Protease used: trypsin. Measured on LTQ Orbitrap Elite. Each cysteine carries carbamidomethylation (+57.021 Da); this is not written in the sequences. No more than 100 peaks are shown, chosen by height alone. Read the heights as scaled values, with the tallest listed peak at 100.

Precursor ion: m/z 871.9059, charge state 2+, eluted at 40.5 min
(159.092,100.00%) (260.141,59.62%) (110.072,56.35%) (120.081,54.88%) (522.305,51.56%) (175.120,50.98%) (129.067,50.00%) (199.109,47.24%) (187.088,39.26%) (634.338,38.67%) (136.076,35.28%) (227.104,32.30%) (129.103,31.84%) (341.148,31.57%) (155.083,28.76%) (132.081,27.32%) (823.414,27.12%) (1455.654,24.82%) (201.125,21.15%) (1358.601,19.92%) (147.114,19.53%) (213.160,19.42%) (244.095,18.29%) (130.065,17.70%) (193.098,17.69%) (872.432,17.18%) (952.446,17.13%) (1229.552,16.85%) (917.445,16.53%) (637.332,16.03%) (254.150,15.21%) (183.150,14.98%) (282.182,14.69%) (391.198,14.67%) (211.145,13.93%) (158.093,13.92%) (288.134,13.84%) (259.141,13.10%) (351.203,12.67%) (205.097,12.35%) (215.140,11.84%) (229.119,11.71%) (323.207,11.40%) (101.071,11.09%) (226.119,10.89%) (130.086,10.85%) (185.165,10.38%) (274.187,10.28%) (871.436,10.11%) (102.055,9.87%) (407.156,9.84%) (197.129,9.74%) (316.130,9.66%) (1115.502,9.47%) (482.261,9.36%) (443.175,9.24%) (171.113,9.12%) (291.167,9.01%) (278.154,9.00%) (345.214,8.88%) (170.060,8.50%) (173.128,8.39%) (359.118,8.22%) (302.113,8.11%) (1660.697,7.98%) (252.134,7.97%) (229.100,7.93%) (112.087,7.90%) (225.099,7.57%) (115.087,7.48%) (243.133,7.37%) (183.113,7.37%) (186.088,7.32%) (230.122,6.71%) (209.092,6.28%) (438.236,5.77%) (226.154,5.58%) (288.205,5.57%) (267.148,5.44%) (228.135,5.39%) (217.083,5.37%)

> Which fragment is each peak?
102.055 -> imm(E); 112.087 -> imm(R-17); 120.081 -> imm(F); 136.076 -> imm(Y); 158.093 -> y1-17; 159.092 -> imm(W); 175.120 -> y1; 259.141 -> y2-17; 260.141 -> a2; 288.134 -> b2; 341.148 -> int(PEN); 407.156 -> int(ENY); 522.305 -> y4; 637.332 -> y5; 823.414 -> y6; 952.446 -> y7; 1115.502 -> y8; 1229.552 -> y9; 1358.601 -> y10; 1455.654 -> y11

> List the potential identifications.
TWPENYEWDFVTR [99%]

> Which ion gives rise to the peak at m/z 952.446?
Assignment for m/z 952.446: y7, i.e. the last 7 residues (EWDFVTR), charge 1+.